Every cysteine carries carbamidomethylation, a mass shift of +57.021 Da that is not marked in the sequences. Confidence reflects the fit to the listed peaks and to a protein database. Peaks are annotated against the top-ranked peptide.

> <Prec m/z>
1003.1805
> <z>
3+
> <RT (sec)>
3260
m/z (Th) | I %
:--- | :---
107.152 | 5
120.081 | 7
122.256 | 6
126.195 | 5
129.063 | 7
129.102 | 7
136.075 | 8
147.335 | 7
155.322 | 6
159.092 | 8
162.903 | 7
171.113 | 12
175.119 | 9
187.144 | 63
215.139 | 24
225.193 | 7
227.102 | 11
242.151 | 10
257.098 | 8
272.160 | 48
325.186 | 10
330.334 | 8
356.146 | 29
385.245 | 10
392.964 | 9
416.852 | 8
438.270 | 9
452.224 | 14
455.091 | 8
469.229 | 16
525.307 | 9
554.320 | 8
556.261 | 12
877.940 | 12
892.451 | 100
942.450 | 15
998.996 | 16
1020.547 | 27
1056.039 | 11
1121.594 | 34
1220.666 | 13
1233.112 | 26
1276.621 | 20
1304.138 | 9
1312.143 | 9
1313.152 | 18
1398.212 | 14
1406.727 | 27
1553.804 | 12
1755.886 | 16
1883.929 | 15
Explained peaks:
m/z 175.119: y1 +R
m/z 452.224: y3 +NY
m/z 892.451: y7
m/z 1020.547: y8 +K
m/z 1121.594: y9 +T
m/z 1220.666: y10 +V
m/z 1406.727: y12 +GE
m/z 1553.804: y13 +F
m/z 877.940: y15²⁺ +NS
m/z 1883.929: y16 +E
m/z 942.450: y16²⁺
m/z 998.996: y17²⁺ +L
m/z 1233.112: y21²⁺
m/z 1276.621: y22²⁺ +S
m/z 1312.143: y23²⁺ +A
m/z 215.139: b2 +TI
m/z 272.160: b3 +G
m/z 385.245: b4 +L
m/z 438.270: b5-H2O
m/z 525.307: b6-H2O
m/z 187.144: a2
m/z 171.113: internal IG
m/z 227.102: internal PE
m/z 242.151: internal GLA
m/z 356.146: internal PEE
m/z 469.229: internal PEEI
m/z 120.081: immonium F
m/z 136.075: immonium Y
Match: TIGLASPEEILENSFGEVTKPETINYR (confidence 0.99)
Chemical formula: C133H211N33O46 | Calculated mass: 3006.5186 Da | Intensity explained: 75% | Bonds covered: 16 of 26 | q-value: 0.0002 | Protein: DNA-directed RNA polymerase subunit beta' (rpoC, A0A2G9IHY2) | Residues: 17-43 | Species: Prevotella intermedia | Precursor neutral mass: 3006.520 Da | Termini: one end was not made by the enzyme

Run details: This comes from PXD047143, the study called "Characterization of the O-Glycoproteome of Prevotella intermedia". The sample was obtained from Prevotella intermedia ATCC 25611 = DSM 20706. Peptides were generated by digestion with trypsin. Spectrometer: Orbitrap Fusion Lumos.